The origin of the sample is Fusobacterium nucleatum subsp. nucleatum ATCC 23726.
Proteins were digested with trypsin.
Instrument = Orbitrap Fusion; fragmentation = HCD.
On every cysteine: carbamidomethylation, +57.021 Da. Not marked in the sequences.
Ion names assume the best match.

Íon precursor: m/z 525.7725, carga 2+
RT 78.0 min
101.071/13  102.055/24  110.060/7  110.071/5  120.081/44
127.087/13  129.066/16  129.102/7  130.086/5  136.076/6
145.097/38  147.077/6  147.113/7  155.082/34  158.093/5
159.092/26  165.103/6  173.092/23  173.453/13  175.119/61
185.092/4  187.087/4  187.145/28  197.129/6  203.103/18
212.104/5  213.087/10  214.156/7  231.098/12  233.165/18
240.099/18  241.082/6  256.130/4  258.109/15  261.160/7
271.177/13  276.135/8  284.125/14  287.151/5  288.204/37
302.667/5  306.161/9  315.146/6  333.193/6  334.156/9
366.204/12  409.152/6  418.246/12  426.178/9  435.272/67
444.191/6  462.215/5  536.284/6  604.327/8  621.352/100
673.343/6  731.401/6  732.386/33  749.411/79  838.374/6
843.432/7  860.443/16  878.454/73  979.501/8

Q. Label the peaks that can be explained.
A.
621.352 y4
749.411 y5
878.454 y6
435.272 y3
175.119 y1
120.081 Imm-F
145.097 a2
288.204 y2
155.082 b2-18
732.386 y5-17
159.092 Imm-W
102.055 Imm-E
173.092 b2
203.103 internal-TE-28
240.099 internal-EQ-18
233.165 internal-FI-28
860.443 y6-18
258.109 internal-EQ
284.125 b3-18
271.177 y2-17
101.071 Imm-Q
418.246 y3-17
231.098 internal-TE
213.087 internal-TE-18
306.161 internal-WF-28
334.156 internal-WF
426.178 internal-EQW-18
979.501 y7
604.327 y4-17
261.160 internal-FI
315.146 internal-QW
444.191 internal-EQW
158.093 y1-17
287.151 internal-QW-28
302.667 y4-17^2
462.215 internal-QWF

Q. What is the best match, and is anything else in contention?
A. ATEQWFIR
Reliability: 99%
Lower-ranked matches: n/a

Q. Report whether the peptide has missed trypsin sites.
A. Zero missed sites.

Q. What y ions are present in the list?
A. y1, y2, y3, y4, y5, y6 and y7.

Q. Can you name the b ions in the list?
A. b2.